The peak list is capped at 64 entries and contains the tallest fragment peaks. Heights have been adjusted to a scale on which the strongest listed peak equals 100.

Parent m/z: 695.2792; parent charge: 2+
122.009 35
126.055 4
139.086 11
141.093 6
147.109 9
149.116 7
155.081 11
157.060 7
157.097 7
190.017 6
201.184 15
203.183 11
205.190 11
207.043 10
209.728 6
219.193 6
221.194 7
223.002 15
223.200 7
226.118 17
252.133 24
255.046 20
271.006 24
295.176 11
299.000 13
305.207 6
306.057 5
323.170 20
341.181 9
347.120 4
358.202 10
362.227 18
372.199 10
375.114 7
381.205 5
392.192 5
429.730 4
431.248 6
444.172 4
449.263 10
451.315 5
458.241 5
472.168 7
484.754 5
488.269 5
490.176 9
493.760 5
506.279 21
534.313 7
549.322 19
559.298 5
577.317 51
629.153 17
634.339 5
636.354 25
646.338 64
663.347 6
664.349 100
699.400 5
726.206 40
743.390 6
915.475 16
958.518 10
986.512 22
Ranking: {"[iTRAQ8plex]-GSGASPPGAC[Methylthio]C[Methylthio]S": "high, 99%"}
PTMs: an iTRAQ 8-plex tag on the N-terminus, methylthio (MMTS) blocking on C10 and methylthio (MMTS) blocking on C11; Theoretical neutral mass: 1388.5500 Da; Error: -4.4 ppm; Bond coverage: 9 of 11; Observed mass: 1388.544 Da; Peptide ends: one end was not made by the enzyme; Residues the ladder does not order: P7-G8, C11-S12
Fragment assignments:
y2	255.046
y6	629.153
y7	726.206
b1	362.227
b2	449.263
b3	506.279
b4	577.317
b5	664.349
b8	915.475
b9	986.512
b2-H2O	431.248
b3-H2O	488.269
b4-H2O	559.298
b5-H2O	646.338
b6-H2O	743.390
a4	549.322
a5	636.354
a9	958.518
internal-PG	155.081
internal-PGA	226.118
internal-PPG	252.133
internal-C[Methylthio]C[Methylthio]-CO	271.006
internal-C[Methylthio]C[Methylthio]	299.000
internal-PPGA	323.170
internal-PGAC[Methylthio]	375.114

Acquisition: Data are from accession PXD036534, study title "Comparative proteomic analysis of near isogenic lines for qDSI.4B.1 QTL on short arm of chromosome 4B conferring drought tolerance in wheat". Sample organism: Triticum aestivum. Conditions of this sample: strain: near-isogenic line pair qDSI.4B.1-8; material: flag leaf; time: 7 days after anthesis; fraction: 8. Digest: trypsin. Analysis was carried out on Q Exactive HF.